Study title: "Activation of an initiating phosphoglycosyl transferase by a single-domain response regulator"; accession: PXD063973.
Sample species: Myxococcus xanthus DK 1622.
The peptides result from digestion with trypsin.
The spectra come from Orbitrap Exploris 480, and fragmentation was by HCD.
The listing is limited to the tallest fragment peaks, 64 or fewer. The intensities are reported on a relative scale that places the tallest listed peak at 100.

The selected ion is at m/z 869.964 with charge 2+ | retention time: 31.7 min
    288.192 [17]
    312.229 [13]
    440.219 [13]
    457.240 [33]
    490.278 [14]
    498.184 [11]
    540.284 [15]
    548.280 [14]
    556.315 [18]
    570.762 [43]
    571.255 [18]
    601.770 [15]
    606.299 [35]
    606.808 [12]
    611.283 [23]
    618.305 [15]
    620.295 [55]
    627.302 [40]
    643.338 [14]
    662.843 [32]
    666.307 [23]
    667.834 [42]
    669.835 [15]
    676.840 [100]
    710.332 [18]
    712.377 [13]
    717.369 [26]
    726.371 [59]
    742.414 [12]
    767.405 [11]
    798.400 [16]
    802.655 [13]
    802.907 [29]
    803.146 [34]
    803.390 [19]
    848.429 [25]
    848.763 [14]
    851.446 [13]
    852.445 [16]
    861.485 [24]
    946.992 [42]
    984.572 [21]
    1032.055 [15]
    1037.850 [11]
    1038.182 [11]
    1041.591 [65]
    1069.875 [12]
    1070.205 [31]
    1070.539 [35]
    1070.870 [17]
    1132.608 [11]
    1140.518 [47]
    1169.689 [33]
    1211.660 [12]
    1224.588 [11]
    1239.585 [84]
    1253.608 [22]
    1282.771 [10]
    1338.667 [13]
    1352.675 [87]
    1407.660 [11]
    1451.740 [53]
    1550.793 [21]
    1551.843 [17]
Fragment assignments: 288.192 y3 +VLG | 556.315 b5 | 643.338 b6 +S | 742.414 b7 +V | 1140.518 b11 | 570.762 b11^2+ | 1239.585 b12 +V | 620.295 b12^2+ | 1352.675 b13 +L | 676.840 b13^2+ | 1451.740 b14 +V | 726.371 b14^2+ | 1550.793 b15 +V | 611.283 b12-H2O^2+ | 667.834 b13-H2O^2+ | 717.369 b14-H2O^2+ | 767.405 b15-NH3^2+ | 312.229 internal VLV | 457.240 internal KEAQ
Leading candidate: VKEAQSVN[-17.0265]EGDVLVVLG
Conf.: 70%
Precursor neutral mass: 1737.913 Da